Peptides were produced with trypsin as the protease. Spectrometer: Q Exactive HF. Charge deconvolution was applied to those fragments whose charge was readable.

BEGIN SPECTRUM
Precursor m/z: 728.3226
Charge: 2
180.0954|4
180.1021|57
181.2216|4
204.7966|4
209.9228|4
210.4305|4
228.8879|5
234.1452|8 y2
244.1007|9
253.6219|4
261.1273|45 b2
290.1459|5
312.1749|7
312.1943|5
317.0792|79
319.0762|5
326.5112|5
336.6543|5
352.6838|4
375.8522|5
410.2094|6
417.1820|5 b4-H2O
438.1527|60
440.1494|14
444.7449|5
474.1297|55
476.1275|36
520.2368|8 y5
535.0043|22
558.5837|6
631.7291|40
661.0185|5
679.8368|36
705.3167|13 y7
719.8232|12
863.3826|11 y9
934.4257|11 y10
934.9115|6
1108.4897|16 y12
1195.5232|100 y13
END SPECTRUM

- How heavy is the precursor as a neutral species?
  1454.631 Da, where the mass equals 2 times (m/z − 1.00728).

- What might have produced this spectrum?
  IM[+15.9949]SSSASAANGNDSK
Reliability: 99%
Runners-up: none close

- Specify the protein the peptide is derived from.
  Polypyrimidine tract-binding protein 1 (Ptbp1, P17225), residues 30 to 44.